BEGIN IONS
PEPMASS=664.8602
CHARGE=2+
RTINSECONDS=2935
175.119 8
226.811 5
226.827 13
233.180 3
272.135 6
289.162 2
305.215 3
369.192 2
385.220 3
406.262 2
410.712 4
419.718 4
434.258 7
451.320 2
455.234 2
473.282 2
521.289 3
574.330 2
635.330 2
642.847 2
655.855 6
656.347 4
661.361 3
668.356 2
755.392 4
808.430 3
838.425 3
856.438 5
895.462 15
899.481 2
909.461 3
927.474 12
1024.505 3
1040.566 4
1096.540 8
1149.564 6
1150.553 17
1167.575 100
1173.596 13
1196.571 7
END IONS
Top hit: [+304.2071]-ESFSTAINR
Estimated confidence: 0.99
Modified residues: a TMTpro tag on the N-terminus
Calculated monoisotopic mass: 1327.7057 Da
Error: +0.1 ppm
Share of listed intensity explained: 35%
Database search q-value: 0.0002
Source protein: D-alanyl-D-alanine carboxypeptidase (Bd0816, Q6MPN2)
Residues: 168-176
Taxon: Bdellovibrio bacteriovorus
Order not shown by the fragments: none
Fragment matches: 895.462 y8 | 927.474 b6 | 175.119 y1 | 434.258 b1 | 272.135 y2-NH3 | 655.855 precursor-H2O^2 | 856.438 b5 | 755.392 b4 | 1040.566 b7 | 656.347 precursor-NH3^2 | 838.425 b5-H2O | 521.289 b2 | 305.215 tag ion | 808.430 y7 | 661.361 y6 | 909.461 b6-H2O | 385.220 y3-NH3 | 289.162 y2 | 668.356 b3 | 899.481 a6 | 574.330 y5 | 473.282 y4 | 406.262 a1

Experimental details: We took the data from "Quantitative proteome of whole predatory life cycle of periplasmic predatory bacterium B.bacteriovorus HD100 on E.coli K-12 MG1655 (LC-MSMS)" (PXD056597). The material is from Bdellovibrio bacteriovorus HD100. Digestion enzyme: trypsin. Instrument of acquisition: Orbitrap Fusion Lumos.